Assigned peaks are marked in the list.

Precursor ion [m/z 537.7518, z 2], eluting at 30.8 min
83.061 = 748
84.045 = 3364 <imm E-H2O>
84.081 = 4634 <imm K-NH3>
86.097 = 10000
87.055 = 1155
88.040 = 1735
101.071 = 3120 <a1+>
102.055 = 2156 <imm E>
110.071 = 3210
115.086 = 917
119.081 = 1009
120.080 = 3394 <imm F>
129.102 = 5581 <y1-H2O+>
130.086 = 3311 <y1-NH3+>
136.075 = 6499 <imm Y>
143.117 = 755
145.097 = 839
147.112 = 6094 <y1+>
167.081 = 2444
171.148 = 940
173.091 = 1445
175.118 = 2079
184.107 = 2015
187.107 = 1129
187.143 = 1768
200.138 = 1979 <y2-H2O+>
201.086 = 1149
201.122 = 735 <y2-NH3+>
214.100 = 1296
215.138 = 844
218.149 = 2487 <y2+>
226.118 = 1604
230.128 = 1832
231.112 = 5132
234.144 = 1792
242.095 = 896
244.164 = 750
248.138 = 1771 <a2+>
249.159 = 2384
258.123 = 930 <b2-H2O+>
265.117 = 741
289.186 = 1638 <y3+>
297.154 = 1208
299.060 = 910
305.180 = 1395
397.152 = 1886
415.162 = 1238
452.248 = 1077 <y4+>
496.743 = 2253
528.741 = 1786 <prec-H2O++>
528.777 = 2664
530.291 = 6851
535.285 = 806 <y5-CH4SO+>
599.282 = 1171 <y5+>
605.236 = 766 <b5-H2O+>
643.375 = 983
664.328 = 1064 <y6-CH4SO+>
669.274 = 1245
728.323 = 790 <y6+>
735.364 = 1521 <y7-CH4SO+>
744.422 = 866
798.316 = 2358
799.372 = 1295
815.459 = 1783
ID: QFAEM(ox)YAAK, 0.99
Modifications: oxidation on M5 | Calculated mass: 1073.4852 Da | Explained intensity: 42% | Backbone bonds with an ion: 6 of 8 | Precursor neutral mass: 1073.489 Da | Stretches of unproven order: Q1-A3

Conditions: This one is from Sparus aurata. Experimental condition: material: skin mucus; treatment: hypoxia. Enzyme used for proteolysis: trypsin. The instrument was Q Exactive.